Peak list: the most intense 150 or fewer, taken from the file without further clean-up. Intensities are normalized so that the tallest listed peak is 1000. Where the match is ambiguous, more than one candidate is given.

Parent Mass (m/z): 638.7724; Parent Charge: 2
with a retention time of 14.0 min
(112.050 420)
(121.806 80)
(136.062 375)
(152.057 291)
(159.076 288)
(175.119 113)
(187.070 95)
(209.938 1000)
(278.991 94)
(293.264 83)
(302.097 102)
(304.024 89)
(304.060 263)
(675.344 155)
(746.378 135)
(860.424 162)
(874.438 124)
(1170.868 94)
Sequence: DADDGGASQDGLR
Certainty: secure, 99%
Close rivals: nothing close
Mods: none
Precursor mass error: -1.9 ppm
Bonds covered: 6 of 12
Protein match: Uncharacterized protein (TGME49_254570, S8GSZ6)
Protein positions: 716-728
Peak identities: 175.119 -> y1; 675.344 -> y6; 746.378 -> y7; 860.424 -> y9; 187.070 -> b2; 302.097 -> b3; 159.076 -> a2

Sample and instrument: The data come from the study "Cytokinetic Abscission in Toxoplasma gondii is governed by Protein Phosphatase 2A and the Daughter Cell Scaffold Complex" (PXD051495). Organism of origin: Toxoplasma gondii. Parasite lysates immunoprecipitated with anti-Ty or anti-myc on protein A beads; iST kit (IP) or urea/trypsin in-solution digestion (input); nanoLC C18 90 min gradient, Q Exactive HF, data-dependent HCD. Cleaved with trypsin. Mass spectrometer: Q Exactive HF.